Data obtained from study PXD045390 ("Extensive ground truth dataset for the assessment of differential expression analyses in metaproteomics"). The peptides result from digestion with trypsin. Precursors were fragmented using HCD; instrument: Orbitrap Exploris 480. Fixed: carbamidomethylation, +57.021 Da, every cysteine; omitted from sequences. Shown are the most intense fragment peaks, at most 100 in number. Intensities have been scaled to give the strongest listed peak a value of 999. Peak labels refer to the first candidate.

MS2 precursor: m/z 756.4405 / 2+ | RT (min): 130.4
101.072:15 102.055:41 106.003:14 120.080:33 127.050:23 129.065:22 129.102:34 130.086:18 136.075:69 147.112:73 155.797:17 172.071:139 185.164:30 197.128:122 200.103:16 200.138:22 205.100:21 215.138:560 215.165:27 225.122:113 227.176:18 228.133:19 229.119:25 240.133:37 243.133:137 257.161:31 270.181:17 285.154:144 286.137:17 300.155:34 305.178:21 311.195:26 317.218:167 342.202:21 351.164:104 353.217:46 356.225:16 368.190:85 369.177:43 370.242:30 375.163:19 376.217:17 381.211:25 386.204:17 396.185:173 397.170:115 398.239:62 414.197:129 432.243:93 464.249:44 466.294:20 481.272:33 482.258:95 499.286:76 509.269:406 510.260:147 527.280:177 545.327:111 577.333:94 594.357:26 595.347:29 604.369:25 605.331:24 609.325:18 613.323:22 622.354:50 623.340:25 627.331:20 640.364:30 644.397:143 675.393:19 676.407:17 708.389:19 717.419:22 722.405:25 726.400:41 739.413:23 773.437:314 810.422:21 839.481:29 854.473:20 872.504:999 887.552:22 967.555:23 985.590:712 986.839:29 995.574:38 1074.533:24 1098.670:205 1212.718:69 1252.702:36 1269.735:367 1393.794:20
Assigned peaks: 147.112 is y1, 317.218 is y3, 432.243 is y4, 545.327 is y5, 644.397 is y6, 773.437 is y7, 872.504 is y8, 985.590 is y9, 1098.670 is y10, 1212.718 is y11, 1269.735 is y12, 243.133 is b2, 300.155 is b3, 414.197 is b4, 527.280 is b5, 640.364 is b6, 129.102 is y1-H2O, 130.086 is y1-NH3, 225.122 is b2-H2O, 396.185 is b4-H2O, 397.170 is b4-NH3, 509.269 is b5-H2O, 510.260 is b5-NH3, 622.354 is b6-H2O, 623.340 is b6-NH3, 722.405 is b7-NH3, 102.055 is a1, 215.138 is a2, 386.204 is a4, 499.286 is a5, 172.071 is int(GN), 200.138 is int(NL-CO), 227.176 is int(LI), 228.133 is int(NL), 229.119 is int(VE), 285.154 is int(IGN), 286.137 is int(LDG), 342.202 is int(IVE), 398.239 is int(IGNL)
Assignment: EIGNLIVEVLDGLK
P(correct): 99%
Molecular formula: C68H118N16O22
Calculated mass: 1510.8607 Da
Error: +3.8 ppm
Bonds covered: 11 of 13
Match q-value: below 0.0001
Neutral mass: 1510.866 Da
Residues the ladder does not order: E1-I2, G12-L13